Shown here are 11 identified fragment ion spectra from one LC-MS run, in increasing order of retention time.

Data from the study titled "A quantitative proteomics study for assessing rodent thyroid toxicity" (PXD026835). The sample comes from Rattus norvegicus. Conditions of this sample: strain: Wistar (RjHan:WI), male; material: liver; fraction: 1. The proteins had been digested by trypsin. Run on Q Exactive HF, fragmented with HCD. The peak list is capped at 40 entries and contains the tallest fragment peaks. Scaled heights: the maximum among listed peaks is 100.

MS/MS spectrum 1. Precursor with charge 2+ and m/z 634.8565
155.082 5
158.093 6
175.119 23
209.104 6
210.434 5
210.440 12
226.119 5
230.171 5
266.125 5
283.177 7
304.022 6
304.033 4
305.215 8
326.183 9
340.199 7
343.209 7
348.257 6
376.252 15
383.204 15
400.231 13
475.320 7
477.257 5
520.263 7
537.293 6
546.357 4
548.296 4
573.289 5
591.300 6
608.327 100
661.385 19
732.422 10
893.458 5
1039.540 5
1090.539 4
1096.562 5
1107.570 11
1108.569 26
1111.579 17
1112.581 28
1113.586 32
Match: [+304.2071]-AVADAHGPAR, probability 99%
Identified fragments:
608.327 → y6
175.119 → y1
661.385 → b4
376.252 → b1
383.204 → y4-NH3
400.231 → y4
732.422 → b5
326.183 → y3-NH3
305.215 → intact tag
475.320 → b2
520.263 → y5-NH3
343.209 → y3
348.257 → a1
591.300 → y6-NH3
209.104 → int AH
158.093 → y1-NH3
537.293 → y5
226.119 → int GPA
893.458 → y9
266.125 → int AHG
155.082 → int GP
546.357 → b3

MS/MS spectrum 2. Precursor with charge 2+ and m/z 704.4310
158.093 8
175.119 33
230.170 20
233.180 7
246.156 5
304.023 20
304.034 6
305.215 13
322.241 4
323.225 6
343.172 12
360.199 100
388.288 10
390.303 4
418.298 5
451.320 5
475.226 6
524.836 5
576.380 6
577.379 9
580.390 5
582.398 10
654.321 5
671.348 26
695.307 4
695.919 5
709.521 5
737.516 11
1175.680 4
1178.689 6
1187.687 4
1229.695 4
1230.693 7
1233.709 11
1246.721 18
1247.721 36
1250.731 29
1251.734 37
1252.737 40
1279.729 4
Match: [+304.2071]-K[+304.2071]PVDNAR, probability 99%
Identified fragments:
360.199 → y3
175.119 → y1
671.348 → y6
305.215 → intact tag
343.172 → y3-NH3
737.516 → b1
158.093 → y1-NH3
475.226 → y4
246.156 → y2
654.321 → y6-NH3
524.836 → b4 2+
709.521 → a1
695.919 → precursor-NH3 2+

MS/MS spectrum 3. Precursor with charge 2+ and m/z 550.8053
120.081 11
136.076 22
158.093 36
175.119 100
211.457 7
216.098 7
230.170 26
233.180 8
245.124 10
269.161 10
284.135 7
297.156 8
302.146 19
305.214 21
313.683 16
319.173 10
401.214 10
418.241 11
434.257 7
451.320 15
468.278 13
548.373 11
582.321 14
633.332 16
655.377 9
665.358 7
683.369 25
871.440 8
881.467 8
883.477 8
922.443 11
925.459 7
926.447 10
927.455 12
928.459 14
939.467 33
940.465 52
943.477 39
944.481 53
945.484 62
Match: [+304.2071]-YGGTVGSR, probability 99%
Identified fragments:
175.119 → y1
158.093 → y1-NH3
683.369 → b4
136.076 → Imm-Y
305.214 → intact tag
302.146 → y3-NH3
633.332 → y7
582.321 → b3
468.278 → b1
418.241 → y4
245.124 → y2-NH3
401.214 → y4-NH3
319.173 → y3
655.377 → a4
665.358 → b4-H2O
216.098 → int GGT

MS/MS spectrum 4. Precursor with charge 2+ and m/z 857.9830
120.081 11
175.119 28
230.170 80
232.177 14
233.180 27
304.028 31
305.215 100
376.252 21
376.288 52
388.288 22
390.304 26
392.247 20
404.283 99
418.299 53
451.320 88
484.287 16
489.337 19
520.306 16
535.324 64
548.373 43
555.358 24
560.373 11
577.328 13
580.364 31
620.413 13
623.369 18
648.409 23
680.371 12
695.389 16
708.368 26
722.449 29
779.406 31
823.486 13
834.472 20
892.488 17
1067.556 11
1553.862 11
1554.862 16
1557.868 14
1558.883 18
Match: [+304.2071]-VMIGESVDEK[+304.2071], probability 99%
Identified fragments:
305.215 → intact tag
404.283 → b1
451.320 → y1
535.324 → b2
376.288 → a1
580.364 → y2
648.409 → b3
834.472 → b5
695.389 → y3
620.413 → a3
1067.556 → y7

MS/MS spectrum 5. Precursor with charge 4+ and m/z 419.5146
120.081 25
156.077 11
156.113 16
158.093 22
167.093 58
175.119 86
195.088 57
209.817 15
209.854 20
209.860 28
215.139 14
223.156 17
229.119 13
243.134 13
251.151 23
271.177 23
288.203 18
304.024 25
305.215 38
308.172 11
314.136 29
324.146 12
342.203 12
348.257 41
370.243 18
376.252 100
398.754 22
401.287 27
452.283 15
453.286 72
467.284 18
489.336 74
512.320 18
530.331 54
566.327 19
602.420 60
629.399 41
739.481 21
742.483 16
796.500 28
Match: [+304.2071]-ALLHGHIVELLR, probability 99%
Identified fragments:
376.252 → b1
175.119 → y1
489.336 → b2
602.420 → b3
167.093 → int HG-CO
195.088 → int HG
530.331 → y4
348.257 → a1
629.399 → y5
305.215 → intact tag
796.500 → b5
401.287 → y3
251.151 → int LH
271.177 → y2-NH3
158.093 → y1-NH3
398.754 → b5 2+
739.481 → b4
467.284 → b6 2+
288.203 → y2
512.320 → y4-H2O
370.243 → b4 2+
223.156 → int LH-CO
742.483 → y6
215.139 → int EL-CO
229.119 → int VE
243.134 → int EL
342.203 → int IVE
308.172 → int LHG

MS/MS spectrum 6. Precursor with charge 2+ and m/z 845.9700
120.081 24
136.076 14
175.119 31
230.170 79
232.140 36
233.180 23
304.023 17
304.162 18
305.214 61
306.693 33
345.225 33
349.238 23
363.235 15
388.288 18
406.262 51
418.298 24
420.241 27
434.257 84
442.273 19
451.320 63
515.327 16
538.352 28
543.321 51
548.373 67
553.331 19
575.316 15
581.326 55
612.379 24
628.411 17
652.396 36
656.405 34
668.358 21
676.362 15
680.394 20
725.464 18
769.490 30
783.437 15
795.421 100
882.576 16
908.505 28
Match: [+304.2071]-EFVDLMNSK[+304.2071], probability 99%
Identified fragments:
795.421 → b4
434.257 → b1
451.320 → y1
305.214 → intact tag
581.326 → b2
406.262 → a1
652.396 → y3
908.505 → b5
538.352 → y2
120.081 → Imm-F
680.394 → b3
553.331 → a2
783.437 → y4

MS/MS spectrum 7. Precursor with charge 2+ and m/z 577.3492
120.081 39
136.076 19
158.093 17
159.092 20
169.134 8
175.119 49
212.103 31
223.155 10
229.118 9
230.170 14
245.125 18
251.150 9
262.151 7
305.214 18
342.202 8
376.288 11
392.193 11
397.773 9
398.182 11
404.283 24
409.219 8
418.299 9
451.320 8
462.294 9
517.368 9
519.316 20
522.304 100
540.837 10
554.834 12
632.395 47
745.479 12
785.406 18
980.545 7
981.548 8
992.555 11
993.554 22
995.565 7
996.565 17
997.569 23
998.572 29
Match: [+304.2071]-VLDLFSR, probability 99%
Identified fragments:
522.304 → y4
175.119 → y1
632.395 → b3
120.081 → Imm-F
404.283 → b1
245.125 → y2-NH3
305.214 → intact tag
158.093 → y1-NH3
745.479 → b4
392.193 → y3-NH3
376.288 → a1
517.368 → b2
229.118 → int LD
342.202 → int LDL
409.219 → y3
262.151 → y2

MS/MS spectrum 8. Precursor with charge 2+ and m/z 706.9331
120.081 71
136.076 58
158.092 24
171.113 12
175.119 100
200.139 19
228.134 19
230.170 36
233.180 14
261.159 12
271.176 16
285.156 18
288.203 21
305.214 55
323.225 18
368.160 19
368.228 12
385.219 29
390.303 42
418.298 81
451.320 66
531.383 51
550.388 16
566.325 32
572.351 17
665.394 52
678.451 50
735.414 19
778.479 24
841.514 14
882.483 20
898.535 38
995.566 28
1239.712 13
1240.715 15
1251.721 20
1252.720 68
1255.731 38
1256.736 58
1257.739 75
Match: [+304.2071]-LLFYGLNLR, probability 99%
Identified fragments:
175.119 → y1
418.298 → b1
120.081 → Imm-F
136.076 → Imm-Y
305.214 → intact tag
531.383 → b2
678.451 → b3
390.303 → a1
898.535 → b5
385.219 → y3-NH3
995.566 → y8
158.092 → y1-NH3
288.203 → y2
882.483 → y7
735.414 → y6
200.139 → int LN-CO
228.134 → int LN
368.160 → int FYG
285.156 → int GLN
572.351 → y5
271.176 → y2-NH3
841.514 → b4
261.159 → int LF
171.113 → int GL

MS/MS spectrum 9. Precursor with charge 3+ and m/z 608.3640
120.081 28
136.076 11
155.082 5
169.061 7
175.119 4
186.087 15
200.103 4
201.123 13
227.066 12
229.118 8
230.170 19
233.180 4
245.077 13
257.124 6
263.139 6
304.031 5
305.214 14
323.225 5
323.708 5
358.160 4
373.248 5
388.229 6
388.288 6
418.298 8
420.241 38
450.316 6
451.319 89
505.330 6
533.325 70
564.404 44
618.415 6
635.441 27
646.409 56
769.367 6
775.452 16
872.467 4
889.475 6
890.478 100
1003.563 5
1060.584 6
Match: [+304.2071]-DLLEDLGQALK[+304.2071], probability 99%
Identified fragments:
890.478 → b5
451.319 → y1
533.325 → b2
646.409 → b3
564.404 → y2
420.241 → b1
635.441 → y3
775.452 → b4
186.087 → int GQ
305.214 → intact tag
245.077 → int ED
201.123 → int DL-CO
227.066 → int ED-H2O
229.118 → int DL
505.330 → a2
257.124 → int GQA
1060.584 → b7
618.415 → a3
1003.563 → b6
872.467 → b5-H2O
358.160 → int LED
200.103 → int QA

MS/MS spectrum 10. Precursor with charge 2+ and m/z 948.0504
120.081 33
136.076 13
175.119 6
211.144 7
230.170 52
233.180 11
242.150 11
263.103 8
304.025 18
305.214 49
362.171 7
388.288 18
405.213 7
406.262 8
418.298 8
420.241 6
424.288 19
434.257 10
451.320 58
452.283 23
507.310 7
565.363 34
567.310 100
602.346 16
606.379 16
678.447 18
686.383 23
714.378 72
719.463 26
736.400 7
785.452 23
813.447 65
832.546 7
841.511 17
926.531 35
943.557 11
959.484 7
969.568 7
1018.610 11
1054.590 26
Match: [+304.2071]-FDFVLQYLNK[+304.2071], probability 99%
Identified fragments:
567.310 → b2
714.378 → b3
813.447 → b4
451.320 → y1
305.214 → intact tag
926.531 → b5
565.363 → y2
120.081 → Imm-F
1054.590 → b6
686.383 → a3
452.283 → b1
785.452 → a4
424.288 → a1
678.447 → y3
841.511 → y4
136.076 → Imm-Y
242.150 → int LQ
263.103 → int DF
362.171 → int DFV
969.568 → y5
405.213 → int LQY

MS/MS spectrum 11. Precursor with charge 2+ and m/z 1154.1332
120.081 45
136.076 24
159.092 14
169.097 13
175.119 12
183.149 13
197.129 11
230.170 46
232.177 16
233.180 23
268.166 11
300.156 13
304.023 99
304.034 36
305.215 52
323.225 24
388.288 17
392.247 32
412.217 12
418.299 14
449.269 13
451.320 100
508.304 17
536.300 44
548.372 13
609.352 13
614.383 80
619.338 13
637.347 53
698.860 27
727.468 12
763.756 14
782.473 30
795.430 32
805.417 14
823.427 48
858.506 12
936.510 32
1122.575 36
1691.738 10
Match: [+304.2071]-SGSTWIGEIVDMIYK[+304.2071], probability 99%
Identified fragments:
451.320 → y1
614.383 → y2
637.347 → b4
305.215 → intact tag
823.427 → b5
536.300 → b3
1122.575 → b8
392.247 → b1
936.510 → b6
795.430 → a5
136.076 → Imm-Y
508.304 → a3
159.092 → Imm-W
805.417 → b5-H2O
300.156 → int IGE
449.269 → b2
619.338 → b4-H2O
609.352 → a4
858.506 → y4
727.468 → y3